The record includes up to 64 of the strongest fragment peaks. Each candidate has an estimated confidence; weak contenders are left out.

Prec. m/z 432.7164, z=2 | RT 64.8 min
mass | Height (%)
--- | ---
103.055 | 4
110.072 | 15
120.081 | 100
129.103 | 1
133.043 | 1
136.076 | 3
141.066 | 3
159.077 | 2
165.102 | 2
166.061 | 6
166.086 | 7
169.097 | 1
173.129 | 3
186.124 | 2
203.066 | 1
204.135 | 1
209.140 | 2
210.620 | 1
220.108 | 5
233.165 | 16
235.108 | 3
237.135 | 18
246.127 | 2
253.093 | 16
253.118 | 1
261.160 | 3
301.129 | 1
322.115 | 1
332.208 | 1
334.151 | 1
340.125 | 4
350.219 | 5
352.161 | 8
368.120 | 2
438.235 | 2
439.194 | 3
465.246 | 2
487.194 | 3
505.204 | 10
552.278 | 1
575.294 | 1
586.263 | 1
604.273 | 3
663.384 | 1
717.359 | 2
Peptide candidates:
1) FLVHDSF, probability 80%
Observed mass: 863.418 Da
Interpreted peaks:
mz,ion
166.086,y1
253.118,y2
505.204,y4
604.273,y5
717.359,y6
261.160,b2
235.108,y2-H2O
487.194,y4-H2O
586.263,y5-H2O
233.165,a2
203.066,internal-DS
209.140,internal-VH-CO
237.135,internal-VH
253.093,internal-HD
322.115,internal-HDS-H2O
340.125,internal-HDS
350.219,internal-LVH
352.161,internal-VHD
439.194,internal-VHDS
465.246,internal-LVHD
110.072,imm H
120.081,imm F

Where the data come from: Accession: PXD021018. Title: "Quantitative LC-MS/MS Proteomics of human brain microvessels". The sample under study is from Homo sapiens. enzyme=trypsin. Mass spectrometer Q Exactive HF, fragmentation HCD.